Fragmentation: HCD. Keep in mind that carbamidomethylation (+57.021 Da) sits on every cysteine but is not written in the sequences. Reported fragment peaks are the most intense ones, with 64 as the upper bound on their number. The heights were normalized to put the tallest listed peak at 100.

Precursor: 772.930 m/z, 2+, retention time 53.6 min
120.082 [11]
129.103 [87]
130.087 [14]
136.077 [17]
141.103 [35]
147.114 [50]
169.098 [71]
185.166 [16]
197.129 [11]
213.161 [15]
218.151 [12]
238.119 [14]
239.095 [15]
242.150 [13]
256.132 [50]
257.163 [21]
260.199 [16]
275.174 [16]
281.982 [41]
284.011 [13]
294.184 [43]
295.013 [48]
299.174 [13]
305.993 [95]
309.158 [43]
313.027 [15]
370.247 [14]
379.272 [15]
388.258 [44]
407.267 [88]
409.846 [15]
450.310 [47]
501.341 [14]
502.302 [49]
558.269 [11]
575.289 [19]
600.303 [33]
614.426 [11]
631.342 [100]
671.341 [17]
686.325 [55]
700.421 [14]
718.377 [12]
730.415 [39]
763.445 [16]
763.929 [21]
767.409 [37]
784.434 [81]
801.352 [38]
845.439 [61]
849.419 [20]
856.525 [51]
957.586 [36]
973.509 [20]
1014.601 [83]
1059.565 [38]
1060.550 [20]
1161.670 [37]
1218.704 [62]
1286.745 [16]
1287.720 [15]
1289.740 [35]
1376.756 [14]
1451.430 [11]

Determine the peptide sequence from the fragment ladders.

The uncharged mass of the precursor at m/z 772.930 (2+) is 1543.845 Da.

The y series is read from the C-terminus and starts from water plus a proton (19.018):
y1 147.114: +128.096 = K
y2 260.199: +113.085 = L/I
y3 388.258: +128.059 = Q
y4 501.341: +113.083 = L/I
y5 614.426: +113.085 = L/I
y 856.525: +242.099 = possibly N + Q
y 957.586: +101.061 = T
y 1014.601: +57.015 = G
y 1161.670: +147.069 = F
y 1218.704: +57.034 = G
y 1289.740: +71.036 = A
y 1376.756: +87.016 = S
Step from the last y ion to MH+: 168.10 = possibly A + P

The b-ion series, read from the N-terminus, with a start of 1.007 (one proton):
b2 169.098: +168.091 = possibly A + P
b3 256.132: +87.034 = S

These singly charged ions give only part of the sequence: {168.091}SAGFGT{242.099}LLQLK. L = Leu or Ile.

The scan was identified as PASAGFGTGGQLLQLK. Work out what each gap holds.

PA weighs 168.090, for the gap of 168.091.
GGQ weighs 242.102, for the gap of 242.099.
The whole peptide comes to 1543.836 Da, against 1543.845 measured.

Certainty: high
Marked peaks: 147.114 (y(1)) | 260.199 (y(2)) | 388.258 (y(3)) | 501.341 (y(4)) | 614.426 (y(5)) | 856.525 (y(8)) | 957.586 (y(9)) | 1014.601 (y(10)) | 1161.670 (y(11)) | 1218.704 (y(12)) | 1289.740 (y(13)) | 1376.756 (y(14)) | 169.098 (b(2)) | 256.132 (b(3)) | 129.103 (y(1)-H2O) | 130.087 (y(1)-NH3) | 370.247 (y(3)-H2O) | 238.119 (b(3)-H2O) | 309.158 (b(4)-H2O) | 141.103 (a(2)) | 763.929 (precursor-H2O++) | 299.174 (internal-GQL) | 120.082 (imm(F))